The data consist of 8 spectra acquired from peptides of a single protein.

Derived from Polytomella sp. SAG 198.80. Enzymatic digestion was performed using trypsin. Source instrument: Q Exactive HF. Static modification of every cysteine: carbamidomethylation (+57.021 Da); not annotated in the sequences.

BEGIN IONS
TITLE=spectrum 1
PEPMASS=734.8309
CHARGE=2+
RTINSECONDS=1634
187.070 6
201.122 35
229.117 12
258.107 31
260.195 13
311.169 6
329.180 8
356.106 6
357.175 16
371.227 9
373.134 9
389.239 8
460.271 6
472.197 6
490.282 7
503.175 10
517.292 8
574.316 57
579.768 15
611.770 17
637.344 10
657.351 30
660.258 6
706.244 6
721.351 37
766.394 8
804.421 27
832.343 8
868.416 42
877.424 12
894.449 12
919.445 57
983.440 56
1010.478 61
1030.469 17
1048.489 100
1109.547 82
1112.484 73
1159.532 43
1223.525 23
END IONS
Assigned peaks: 260.20 [y2], 389.24 [y3], 460.27 [y4], 517.29 [y5], 574.32 [y6], 721.35 [y7], 868.42 [y8], 983.44 [y9], 1112.48 [y10], 229.12 [b2], 357.18 [b3], 371.23 [y3-H2O], 657.35 [y7-CH4SO], 804.42 [y8-CH4SO], 919.45 [y9-CH4SO], 1048.49 [y10-CH4SO], 1223.53 [y11-NH3], 611.77 [y11-H2O++], 201.12 [a2], 329.18 [a3], 258.11 [int QE], 373.13 [int QED]
Likeliest peptide: DLQEDFM(ox)GGAELK [almost certain]

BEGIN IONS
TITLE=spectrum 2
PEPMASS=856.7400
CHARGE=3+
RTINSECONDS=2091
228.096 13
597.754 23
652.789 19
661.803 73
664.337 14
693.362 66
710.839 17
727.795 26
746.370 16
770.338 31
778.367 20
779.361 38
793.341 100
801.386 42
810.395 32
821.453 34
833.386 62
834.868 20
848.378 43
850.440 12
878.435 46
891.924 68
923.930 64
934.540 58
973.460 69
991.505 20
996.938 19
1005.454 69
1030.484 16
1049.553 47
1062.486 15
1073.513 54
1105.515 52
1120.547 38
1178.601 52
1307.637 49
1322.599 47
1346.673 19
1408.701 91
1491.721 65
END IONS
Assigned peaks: 693.36 [y6], 821.45 [y7], 934.54 [y8], 1049.55 [y9], 1178.60 [y10], 1307.64 [y11], 1408.70 [y12], 778.37 [y13++], 923.93 [y15++], 1005.45 [y16++], 1105.52 [y18++], 1491.72 [y13-CH4SO], 746.37 [y13-CH4SO++], 833.39 [y14-H2O++], 891.92 [y15-CH4SO++], 973.46 [y16-CH4SO++], 996.94 [y16-NH3++], 1073.51 [y18-CH4SO++], 228.10 [b3-H2O]
Likeliest peptide: STGISLYYQM(ox)TEEDLKGFKGER [almost certain]

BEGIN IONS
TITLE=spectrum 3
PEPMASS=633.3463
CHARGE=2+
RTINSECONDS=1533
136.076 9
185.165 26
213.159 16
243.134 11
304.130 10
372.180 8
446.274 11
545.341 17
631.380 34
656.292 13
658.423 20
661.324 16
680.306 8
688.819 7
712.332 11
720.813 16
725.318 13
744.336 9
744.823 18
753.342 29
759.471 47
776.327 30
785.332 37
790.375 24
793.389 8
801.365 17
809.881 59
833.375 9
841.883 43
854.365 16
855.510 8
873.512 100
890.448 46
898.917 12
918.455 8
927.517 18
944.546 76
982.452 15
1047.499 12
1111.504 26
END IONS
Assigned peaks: 446.27 [y4], 545.34 [y5], 658.42 [y6], 759.47 [y7], 873.51 [y8], 944.55 [y9], 855.51 [y8-H2O], 927.52 [y9-NH3], 304.13 [b3-H2O], 136.08 [Imm-Y]
Likeliest peptide: GTYANTLVTGIR [almost certain]

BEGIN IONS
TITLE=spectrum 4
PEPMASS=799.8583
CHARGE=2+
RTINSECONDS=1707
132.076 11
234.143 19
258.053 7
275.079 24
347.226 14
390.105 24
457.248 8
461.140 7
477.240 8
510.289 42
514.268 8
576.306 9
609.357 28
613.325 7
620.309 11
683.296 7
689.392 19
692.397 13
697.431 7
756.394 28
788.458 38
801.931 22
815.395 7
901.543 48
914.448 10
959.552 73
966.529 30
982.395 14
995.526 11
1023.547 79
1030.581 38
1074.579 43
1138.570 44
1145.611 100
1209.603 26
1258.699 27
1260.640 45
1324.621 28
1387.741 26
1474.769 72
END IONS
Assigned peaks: 234.14 [y2], 347.23 [y3], 510.29 [y4], 609.36 [y5], 756.39 [y6], 966.53 [y8], 1023.55 [y9], 1138.57 [y10], 1209.60 [y11], 275.08 [b2], 390.11 [b3], 461.14 [b4], 692.40 [y6-CH4SO], 959.55 [y9-CH4SO], 1074.58 [y10-CH4SO], 1145.61 [y11-CH4SO], 1260.64 [y12-CH4SO], 258.05 [b2-NH3], 457.25 [int PLM(ox)V], 620.31 [int PLM(ox)VY]
Likeliest peptide: NCDADGPLM(ox)VYISK [almost certain]

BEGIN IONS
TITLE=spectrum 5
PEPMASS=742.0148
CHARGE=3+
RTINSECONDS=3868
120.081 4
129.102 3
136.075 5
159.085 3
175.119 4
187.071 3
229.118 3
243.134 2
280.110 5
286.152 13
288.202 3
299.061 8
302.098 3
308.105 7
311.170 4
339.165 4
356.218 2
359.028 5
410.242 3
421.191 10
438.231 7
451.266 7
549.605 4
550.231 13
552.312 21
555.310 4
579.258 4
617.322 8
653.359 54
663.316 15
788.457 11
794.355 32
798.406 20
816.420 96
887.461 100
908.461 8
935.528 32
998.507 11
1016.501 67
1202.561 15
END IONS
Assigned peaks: 175.12 [y1], 288.20 [y2], 451.27 [y3], 552.31 [y4], 653.36 [y5], 816.42 [y6], 887.46 [y7], 1016.50 [y8], 1202.56 [y10], 308.11 [b2], 421.19 [b3], 550.23 [b4], 663.32 [b5], 794.36 [b6], 798.41 [y6-H2O], 280.11 [a2], 187.07 [int GE], 229.12 [int LD], 243.13 [int LE], 302.10 [int DGE], 356.22 [int LEL], 120.08 [Imm-F], 136.08 [Imm-Y]
Likeliest peptide: CFLELMLDGEEAYTTYLR [almost certain]

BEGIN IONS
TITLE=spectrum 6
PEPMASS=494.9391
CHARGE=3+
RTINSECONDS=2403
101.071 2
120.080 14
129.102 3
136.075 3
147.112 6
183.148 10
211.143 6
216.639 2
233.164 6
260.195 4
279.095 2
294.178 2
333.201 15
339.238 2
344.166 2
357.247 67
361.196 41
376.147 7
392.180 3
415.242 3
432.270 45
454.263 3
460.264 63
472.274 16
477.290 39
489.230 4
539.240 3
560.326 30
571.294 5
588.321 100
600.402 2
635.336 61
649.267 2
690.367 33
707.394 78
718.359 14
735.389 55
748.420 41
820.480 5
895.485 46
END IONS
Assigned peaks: 147.11 [y1], 260.20 [y2], 357.25 [y3], 472.27 [y4], 635.34 [y5], 748.42 [y6], 895.49 [y7], 361.20 [b3], 460.26 [b4], 588.32 [b5], 735.39 [b6], 129.10 [y1-H2O], 339.24 [y3-H2O], 454.26 [y4-H2O], 344.17 [b3-NH3], 571.29 [b5-NH3], 718.36 [b6-NH3], 333.20 [a3], 432.27 [a4], 560.33 [a5], 707.39 [a6], 183.15 [int PI-CO], 211.14 [int PI], 279.10 [int YD], 376.15 [int YDP], 392.18 [int IYD], 489.23 [int IYDP], 101.07 [Imm-Q], 120.08 [Imm-F], 136.08 [Imm-Y]
Likeliest peptide: RGFVQFIYDPIK [almost certain]

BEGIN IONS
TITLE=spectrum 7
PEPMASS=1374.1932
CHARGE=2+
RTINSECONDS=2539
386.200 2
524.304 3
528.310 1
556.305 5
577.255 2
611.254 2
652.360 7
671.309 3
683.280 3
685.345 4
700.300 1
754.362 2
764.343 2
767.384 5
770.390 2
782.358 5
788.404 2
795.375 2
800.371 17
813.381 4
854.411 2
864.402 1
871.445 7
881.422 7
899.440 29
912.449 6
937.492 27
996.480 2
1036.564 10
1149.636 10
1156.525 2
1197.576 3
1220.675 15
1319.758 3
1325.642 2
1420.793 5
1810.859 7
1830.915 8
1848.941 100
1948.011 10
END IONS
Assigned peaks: 524.30 [y4], 652.36 [y5], 767.38 [y6], 937.49 [y8], 1036.56 [y9], 1149.64 [y10], 1220.68 [y11], 1319.76 [y12], 1420.79 [y13], 1848.94 [y17], 1948.01 [y18], 386.20 [b3], 556.31 [b5], 685.35 [b6], 800.37 [b7], 899.44 [b8], 1156.53 [b10], 1830.92 [y17-H2O], 782.36 [b7-H2O], 881.42 [b8-H2O], 528.31 [a5], 871.45 [a8]
Likeliest peptide: KQEAVEDVPCGNTVALVGLDQYITK [almost certain]

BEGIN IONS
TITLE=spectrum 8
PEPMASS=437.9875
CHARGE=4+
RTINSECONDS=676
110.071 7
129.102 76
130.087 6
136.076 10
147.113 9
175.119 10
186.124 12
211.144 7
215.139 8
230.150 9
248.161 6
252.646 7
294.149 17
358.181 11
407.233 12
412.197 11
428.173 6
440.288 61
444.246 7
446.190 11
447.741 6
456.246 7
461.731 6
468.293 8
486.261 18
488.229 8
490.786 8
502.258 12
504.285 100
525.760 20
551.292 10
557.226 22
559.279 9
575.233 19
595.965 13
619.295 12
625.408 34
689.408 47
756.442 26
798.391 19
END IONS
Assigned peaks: 147.11 [y1], 294.15 [y2], 407.23 [y3], 504.29 [y4], 252.65 [y4++], 689.41 [y6], 444.25 [b4], 129.10 [y1-H2O], 130.09 [y1-NH3], 230.15 [y2-CH4SO], 440.29 [y4-CH4SO], 625.41 [y6-CH4SO], 756.44 [y7-CH4SO], 456.25 [b8-H2O++], 358.18 [int PLM(ox)], 446.19 [int KSDD]
Likeliest peptide: LKSDDKELMGKPLM(ox)K [almost certain]

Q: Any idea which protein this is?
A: Elongation factor Tu, chloroplastic (PPAR00522_LOCUS3207, A0A6U0UDS7, Polytomella parva).

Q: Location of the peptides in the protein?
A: STGISLYYQMTEEDLKGFKGER (72-93), CFLELMLDGEEAYTTYLR (163-180), RGFVQFIYDPIK (269-280), LKSDDKELMGKPLMK (307-321), NCDADGPLMVYISK (371-384), KQEAVEDVPCGNTVALVGLDQYITK (441-465), DLQEDFMGGAELK (546-558), GTYANTLVTGIR (815-826).

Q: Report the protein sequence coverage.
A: The covered part amounts to 131 of 845 residues (16%).